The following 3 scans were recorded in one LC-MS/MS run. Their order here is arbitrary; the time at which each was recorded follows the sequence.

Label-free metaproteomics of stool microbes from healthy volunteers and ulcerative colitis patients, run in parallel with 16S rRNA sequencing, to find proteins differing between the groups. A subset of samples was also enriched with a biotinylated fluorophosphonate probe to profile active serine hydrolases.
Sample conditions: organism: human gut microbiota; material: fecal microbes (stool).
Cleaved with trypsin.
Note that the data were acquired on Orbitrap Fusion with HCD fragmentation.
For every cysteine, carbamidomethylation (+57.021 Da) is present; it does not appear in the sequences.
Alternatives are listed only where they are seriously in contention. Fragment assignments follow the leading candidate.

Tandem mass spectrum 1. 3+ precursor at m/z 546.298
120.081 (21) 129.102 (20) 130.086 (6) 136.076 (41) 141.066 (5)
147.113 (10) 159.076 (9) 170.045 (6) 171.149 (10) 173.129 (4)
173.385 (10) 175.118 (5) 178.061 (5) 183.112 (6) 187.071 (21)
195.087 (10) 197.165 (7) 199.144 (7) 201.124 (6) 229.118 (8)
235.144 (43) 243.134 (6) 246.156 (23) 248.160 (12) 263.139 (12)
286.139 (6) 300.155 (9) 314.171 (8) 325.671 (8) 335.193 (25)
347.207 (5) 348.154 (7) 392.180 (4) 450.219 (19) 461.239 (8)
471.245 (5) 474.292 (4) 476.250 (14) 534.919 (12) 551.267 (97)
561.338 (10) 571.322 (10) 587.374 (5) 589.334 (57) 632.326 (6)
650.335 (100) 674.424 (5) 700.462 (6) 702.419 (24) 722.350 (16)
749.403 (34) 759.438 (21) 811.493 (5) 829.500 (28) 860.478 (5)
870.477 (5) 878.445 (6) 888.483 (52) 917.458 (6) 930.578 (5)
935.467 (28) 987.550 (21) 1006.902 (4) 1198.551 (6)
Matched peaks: {"120.081": "immonium F", "129.102": "y1-H2O", "130.086": "y1-NH3", "147.113": "y1", "159.076": "int GE-CO", "171.149": "int VV-CO", "173.129": "int VT-CO", "183.112": "int VT-H2O", "187.071": "int GE", "199.144": "int VV", "201.124": "int VT", "229.118": "int EV", "243.134": "int EL", "248.160": "y2", "286.139": "int GEV", "300.155": "int LGE", "314.171": "int AEL", "325.671": "y6++", "335.193": "y3", "347.207": "b3", "348.154": "int FAE", "450.219": "y4", "461.239": "int FAEL", "476.250": "b4", "551.267": "y5", "561.338": "a5", "571.322": "b5-H2O", "589.334": "b5", "632.326": "y6-H2O", "650.335": "y6", "674.424": "a6", "702.419": "b6", "749.403": "y7", "759.438": "b7", "870.477": "b8-H2O", "878.445": "y8", "888.483": "b8", "917.458": "y9-H2O", "935.467": "y9", "987.550": "b9"}
Plausible peptides:
1. KFAELLGEVVTDSTK (prob. 99%)
Retention time: 137.7 min

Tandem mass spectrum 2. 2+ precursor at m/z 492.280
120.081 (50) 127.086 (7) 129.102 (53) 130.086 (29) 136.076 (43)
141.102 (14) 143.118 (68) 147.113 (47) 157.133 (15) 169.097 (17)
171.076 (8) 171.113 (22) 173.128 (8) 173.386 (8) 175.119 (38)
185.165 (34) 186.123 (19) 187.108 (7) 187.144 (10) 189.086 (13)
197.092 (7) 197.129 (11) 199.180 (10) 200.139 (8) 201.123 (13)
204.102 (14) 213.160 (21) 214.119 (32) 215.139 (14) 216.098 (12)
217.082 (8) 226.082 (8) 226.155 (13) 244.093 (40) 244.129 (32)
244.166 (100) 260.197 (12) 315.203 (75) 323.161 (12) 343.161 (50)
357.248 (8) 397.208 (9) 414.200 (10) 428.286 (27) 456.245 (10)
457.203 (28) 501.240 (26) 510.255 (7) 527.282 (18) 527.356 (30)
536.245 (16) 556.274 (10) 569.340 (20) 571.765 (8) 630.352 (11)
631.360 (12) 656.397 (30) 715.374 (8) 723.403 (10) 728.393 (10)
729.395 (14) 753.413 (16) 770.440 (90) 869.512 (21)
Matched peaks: {"129.102": "y1-H2O", "130.086": "y1-NH3", "147.113": "y1", "186.123": "a2", "214.119": "b2", "226.155": "y2-H2O", "244.166": "y2", "315.203": "y3", "343.161": "int VNE", "428.286": "y4", "456.245": "int NEVI", "457.203": "b4", "527.356": "y5", "556.274": "b5", "656.397": "y6", "753.413": "y7-NH3", "770.440": "y7", "869.512": "y8"}
Plausible peptides:
1. [Carbamyl]-AVNEVIAPK (prob. 85%)
2. none of these (prob. 15%)
Retention time: 80.8 min

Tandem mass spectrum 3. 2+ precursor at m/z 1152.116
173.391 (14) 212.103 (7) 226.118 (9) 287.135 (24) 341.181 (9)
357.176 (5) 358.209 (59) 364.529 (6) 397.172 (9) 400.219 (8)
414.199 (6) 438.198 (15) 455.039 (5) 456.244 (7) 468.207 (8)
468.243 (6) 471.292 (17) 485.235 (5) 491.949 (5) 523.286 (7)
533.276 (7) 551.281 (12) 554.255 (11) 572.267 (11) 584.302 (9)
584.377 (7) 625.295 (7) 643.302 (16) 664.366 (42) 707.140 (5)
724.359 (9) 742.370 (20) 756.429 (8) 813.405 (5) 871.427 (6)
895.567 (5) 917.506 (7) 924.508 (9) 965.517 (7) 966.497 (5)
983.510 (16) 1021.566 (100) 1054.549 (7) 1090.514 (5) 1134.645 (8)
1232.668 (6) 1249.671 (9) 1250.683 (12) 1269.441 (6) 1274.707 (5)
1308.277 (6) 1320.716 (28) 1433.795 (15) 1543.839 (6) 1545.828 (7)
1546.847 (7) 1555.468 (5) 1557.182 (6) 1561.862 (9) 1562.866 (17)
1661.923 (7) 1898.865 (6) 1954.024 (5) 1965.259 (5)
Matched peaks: {"212.103": "int PN", "226.118": "int PAG", "287.135": "b3", "341.181": "y3-NH3", "357.176": "int LGDA", "358.209": "y3", "400.219": "b4", "414.199": "int QLGD", "438.198": "int PPAGD", "471.292": "y4", "551.281": "int PPAGDI", "554.255": "b6-H2O", "572.267": "b6", "584.377": "y5", "625.295": "b7-H2O", "643.302": "b7", "724.359": "b8-H2O", "742.370": "b8", "756.429": "y7", "924.508": "y9", "966.497": "b10-NH3", "983.510": "b10", "1021.566": "y10", "1054.549": "b11", "1134.645": "y11", "1249.671": "y12", "1250.683": "y12 isotope", "1320.716": "y13", "1433.795": "y14", "1543.839": "y15-H2O", "1561.862": "y15"}
Plausible peptides:
1. SAQLGDAVQLAS[Formyl]LPPAGDILPNK (prob. 90%)
Retention time: 174.5 min